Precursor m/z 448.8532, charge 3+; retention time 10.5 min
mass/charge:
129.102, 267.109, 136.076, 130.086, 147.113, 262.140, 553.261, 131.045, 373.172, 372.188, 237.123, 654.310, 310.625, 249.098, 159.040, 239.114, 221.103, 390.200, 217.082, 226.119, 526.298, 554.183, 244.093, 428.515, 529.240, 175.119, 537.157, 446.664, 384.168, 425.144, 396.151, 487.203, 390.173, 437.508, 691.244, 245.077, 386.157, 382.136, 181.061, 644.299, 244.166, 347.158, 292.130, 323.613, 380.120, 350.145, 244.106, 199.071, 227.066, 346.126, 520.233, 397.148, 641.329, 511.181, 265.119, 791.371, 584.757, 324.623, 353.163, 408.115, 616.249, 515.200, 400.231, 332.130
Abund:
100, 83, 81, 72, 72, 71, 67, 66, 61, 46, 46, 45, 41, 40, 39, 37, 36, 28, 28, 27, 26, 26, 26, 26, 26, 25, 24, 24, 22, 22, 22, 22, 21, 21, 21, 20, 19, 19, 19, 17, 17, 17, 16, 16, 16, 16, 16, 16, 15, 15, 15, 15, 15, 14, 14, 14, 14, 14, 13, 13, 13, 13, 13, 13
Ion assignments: y1+ (147.113), y2+ (262.140), y3+ (390.200), y4+ (553.261), y5+ (654.310), y6+ (791.371), y8++ (529.240), y8+++ (353.163), b1+ (159.040), b3+ (425.144), b4+ (554.183), b5+ (691.244), b5++ (346.126), y1-H2O+ (129.102), y1-NH3+ (130.086), y3-H2O+ (372.188), y3-NH3+ (373.172), y8-H2O++ (520.233), y9-H2O++ (584.757), a1+ (131.045), a3+ (397.148), internal HT-H2O (221.103), internal TY-CO (237.123), internal HT (239.114), internal QD (244.093), internal EH-H2O (249.098), internal TY (265.119), internal EH (267.109), internal YQ (292.130), internal EHE (396.151), immonium Y (136.076)
Best match: [Carbamyl]-DEHEHTYQDK (prob. 99%)
Elemental formula: C55H77N17O23 | Monoisotopic mass: 1343.5378 Da | Cleavages seen: 9 of 9 | Order taken from the database: none

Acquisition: The sample was prepared from Homo sapiens. Sample conditions: clinical group: histologically normal; time: adult; material: CD4+ T cells; extract: basic reversed-phase peptide fractionation; method: basic reversed-phase fractionation, LTQ Orbitrap Elite; fraction: 14. Tandem mass spectra were obtained by HCD.